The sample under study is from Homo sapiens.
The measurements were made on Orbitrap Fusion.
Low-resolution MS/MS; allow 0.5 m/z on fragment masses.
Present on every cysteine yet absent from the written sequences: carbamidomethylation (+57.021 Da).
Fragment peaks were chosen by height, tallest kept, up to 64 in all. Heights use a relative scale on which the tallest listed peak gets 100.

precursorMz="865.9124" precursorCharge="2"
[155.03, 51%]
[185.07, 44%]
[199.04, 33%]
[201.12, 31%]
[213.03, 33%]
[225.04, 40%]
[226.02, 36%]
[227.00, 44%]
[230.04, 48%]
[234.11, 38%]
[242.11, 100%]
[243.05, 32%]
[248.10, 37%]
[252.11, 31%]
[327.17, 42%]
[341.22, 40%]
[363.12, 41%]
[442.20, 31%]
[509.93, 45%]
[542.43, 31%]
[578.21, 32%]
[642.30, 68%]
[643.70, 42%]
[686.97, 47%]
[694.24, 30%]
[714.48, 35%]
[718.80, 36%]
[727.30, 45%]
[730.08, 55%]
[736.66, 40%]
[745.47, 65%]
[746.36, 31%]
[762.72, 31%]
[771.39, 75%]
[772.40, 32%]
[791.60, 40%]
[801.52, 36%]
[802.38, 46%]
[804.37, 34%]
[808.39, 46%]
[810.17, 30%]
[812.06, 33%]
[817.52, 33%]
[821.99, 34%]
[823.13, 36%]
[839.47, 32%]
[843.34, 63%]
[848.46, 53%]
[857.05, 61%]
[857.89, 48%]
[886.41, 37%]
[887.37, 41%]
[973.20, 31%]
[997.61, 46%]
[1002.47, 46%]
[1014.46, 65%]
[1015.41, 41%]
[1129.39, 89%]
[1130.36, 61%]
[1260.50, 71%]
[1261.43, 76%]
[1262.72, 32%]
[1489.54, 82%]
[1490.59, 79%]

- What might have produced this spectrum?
  LQTQMDQDEGTK(+8.01)YR(+10.01) [0.99]

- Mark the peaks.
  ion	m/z
y1	185.07
y5	642.30
y6	771.39
y7	886.41
y8	1014.46
y9	1129.39
y10	1260.50
y12	1489.54
y12++	745.47
b2	242.11
b2-NH3	225.04
parent-H2O++	857.05
y6 13C	772.40
y8 13C	1015.41
y9 13C	1130.36
y12 13C	1490.59